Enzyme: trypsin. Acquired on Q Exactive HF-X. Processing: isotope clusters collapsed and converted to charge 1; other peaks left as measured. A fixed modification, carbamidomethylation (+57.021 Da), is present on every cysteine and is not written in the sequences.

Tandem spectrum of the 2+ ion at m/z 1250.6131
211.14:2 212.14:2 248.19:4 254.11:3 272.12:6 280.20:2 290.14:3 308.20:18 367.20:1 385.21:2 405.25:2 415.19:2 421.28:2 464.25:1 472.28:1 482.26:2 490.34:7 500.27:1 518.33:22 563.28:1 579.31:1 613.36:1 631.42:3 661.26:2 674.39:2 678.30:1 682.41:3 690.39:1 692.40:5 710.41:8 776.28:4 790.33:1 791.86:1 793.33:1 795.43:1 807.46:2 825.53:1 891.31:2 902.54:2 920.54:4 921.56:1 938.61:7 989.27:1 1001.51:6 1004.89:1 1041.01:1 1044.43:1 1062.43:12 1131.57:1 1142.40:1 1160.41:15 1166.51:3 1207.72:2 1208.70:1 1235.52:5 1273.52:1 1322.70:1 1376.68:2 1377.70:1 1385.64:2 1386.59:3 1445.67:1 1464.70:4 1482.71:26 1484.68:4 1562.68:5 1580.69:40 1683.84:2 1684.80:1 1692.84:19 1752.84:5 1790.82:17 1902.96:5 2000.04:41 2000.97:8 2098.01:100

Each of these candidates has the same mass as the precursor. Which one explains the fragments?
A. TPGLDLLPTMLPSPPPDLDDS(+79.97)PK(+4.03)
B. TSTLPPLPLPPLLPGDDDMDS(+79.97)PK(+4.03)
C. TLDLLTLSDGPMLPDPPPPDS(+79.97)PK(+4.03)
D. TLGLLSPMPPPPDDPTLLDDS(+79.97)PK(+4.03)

Answer: B

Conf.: 99%
Fragment assignments: 211.14 = LP internal, 248.19 = y(2), 272.12 = b(3)-18, 290.14 = b(3), 308.20 = LPP internal, 385.21 = b(4)-18, 415.19 = y(3), 421.28 = LPPL internal, 472.28 = a(5), 482.26 = b(5)-18, 500.27 = b(5), 518.33 = PPLPL internal, 563.28 = y(5)-98, 579.31 = b(6)-18, 631.42 = PLPPLL internal, 661.26 = y(5), 678.30 = y(6)-98, 682.41 = a(7), 692.40 = b(7)-18, 710.41 = b(7), 776.28 = y(6), 793.33 = y(7)-98, 807.46 = b(8), 891.31 = y(7), 902.54 = b(9)-18, 920.54 = b(9), 1041.01 = y(19)-17^2, 1062.43 = y(10)-98, 1142.40 = y(10)-18, 1160.41 = y(10), 1273.52 = y(11), 1385.64 = y(13)-98, 1386.59 = y(12), 1482.71 = y(14)-98, 1562.68 = y(14)-18, 1580.69 = y(14), 1692.84 = y(16)-98, 1790.82 = y(16), 1902.96 = y(18)-98, 2000.04 = y(19)-98, 2000.97 = y(18), 2098.01 = y(19)